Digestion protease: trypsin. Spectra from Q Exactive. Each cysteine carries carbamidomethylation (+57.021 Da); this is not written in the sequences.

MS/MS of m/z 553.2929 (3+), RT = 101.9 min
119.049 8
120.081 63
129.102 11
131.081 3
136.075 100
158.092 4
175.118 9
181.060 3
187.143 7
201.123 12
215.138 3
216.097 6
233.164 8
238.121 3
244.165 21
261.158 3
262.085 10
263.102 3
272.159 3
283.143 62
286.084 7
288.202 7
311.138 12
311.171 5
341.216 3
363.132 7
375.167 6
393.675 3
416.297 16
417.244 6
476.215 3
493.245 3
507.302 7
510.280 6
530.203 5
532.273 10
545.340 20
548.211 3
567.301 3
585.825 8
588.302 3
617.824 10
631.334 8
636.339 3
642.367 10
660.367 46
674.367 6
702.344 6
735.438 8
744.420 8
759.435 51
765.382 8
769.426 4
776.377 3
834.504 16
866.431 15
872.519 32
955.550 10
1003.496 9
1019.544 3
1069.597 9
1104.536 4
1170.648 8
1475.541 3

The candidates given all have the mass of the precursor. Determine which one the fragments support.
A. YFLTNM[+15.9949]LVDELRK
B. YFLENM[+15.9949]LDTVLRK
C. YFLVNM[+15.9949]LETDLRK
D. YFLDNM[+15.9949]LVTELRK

A. Matches (b and y ions) = 11 for A, 4 for B, 4 for C and 5 for D.

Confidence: 99%
Fragment annotation: 120.081 = imm F, 129.102 = y1-H2O, 136.075 = imm Y, 187.143 = int. LT-CO, 215.138 = int. LT, 216.097 = int. TN, 233.164 = int. FL-CO, 261.158 = int. FL, 262.085 = int. NM[+15.9949], 283.143 = a2, 311.138 = b2, 363.132 = int. TNM[+15.9949], 375.167 = int. NM[+15.9949]L, 416.297 = y3, 476.215 = int. LTNM[+15.9949], 510.280 = y8^2+, 545.340 = y4, 567.301 = y9^2+, 585.825 = y10-CH4SO^2+, 617.824 = y10^2+, 642.367 = y11-CH4SO^2+, 660.367 = y5, 674.367 = y11^2+, 759.435 = y6, 872.519 = y7, 955.550 = y8-CH4SO, 1019.544 = y8, 1069.597 = y9-CH4SO, 1170.648 = y10-CH4SO